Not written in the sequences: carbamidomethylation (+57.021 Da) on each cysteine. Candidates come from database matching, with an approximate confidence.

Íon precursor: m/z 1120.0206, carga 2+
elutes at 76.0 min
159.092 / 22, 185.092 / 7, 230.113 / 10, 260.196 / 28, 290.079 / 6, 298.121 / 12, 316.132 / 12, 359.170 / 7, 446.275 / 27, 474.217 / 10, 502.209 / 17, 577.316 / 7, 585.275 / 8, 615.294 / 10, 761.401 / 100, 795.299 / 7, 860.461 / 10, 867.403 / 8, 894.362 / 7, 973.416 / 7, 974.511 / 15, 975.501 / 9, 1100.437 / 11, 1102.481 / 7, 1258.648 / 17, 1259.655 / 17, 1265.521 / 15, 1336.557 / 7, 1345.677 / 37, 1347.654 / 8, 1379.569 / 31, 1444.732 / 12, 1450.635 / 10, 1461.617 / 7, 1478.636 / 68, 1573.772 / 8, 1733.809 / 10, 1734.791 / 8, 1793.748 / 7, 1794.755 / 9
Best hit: AASFECEVSHFNVPSMWLK
ID confidence: 99%
Other contenders: none found
Formula: C101H147N25O29S2
Calculated monoisotopic mass: 2238.0238 Da
Error: +1.3 ppm
Bond coverage: 12 of 18
Taxon: Mus musculus
Order taken from the database: A1-S3, F4-E5, H10-F11, P14-S15, L18-K19
Marked peaks: {"y2+": 260.20, "y3+": 446.28, "y4+": 577.32, "y6+": 761.40, "y7+": 860.46, "y8+": 974.51, "y10+": 1258.65, "y11+": 1345.68, "y12+": 1444.73, "y13+": 1573.77, "y14+": 1733.81, "y14++": 867.40, "b3+": 230.11, "b7+": 795.30, "b8+": 894.36, "b11+": 1265.52, "b12+": 1379.57, "b13+": 1478.64, "b16+": 1793.75, "b4-H2O+": 359.17, "b10-H2O+": 1100.44, "b13-NH3+": 1461.62, "a13+": 1450.64, "int. PS": 185.09, "int. EC": 290.08, "int. PSM-H2O": 298.12, "int. PSM": 316.13, "int. PSMW": 502.21, "int. PSMWL": 615.29, "imm W": 159.09, "y10+ 13C": 1259.66, "b16+ 13C": 1794.76}

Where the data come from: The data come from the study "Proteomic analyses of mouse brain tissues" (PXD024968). The origin of the sample is Mus musculus. The study examines brain proteome changes in a creatine transporter (Slc6a8) knockout mouse model of creatine transporter deficiency and the effect of intranasal dodecyl creatine ester treatment. Label-free proteomics was done on cortex, hippocampus, cerebellum, brain stem and muscle from wild-type, vehicle-treated knockout and treated knockout mice (8 per group). This run set holds vehicle-treated knockout and wild-type mice. Digested with trypsin. The instrument was Q Exactive HF, and the fragmentation method was HCD.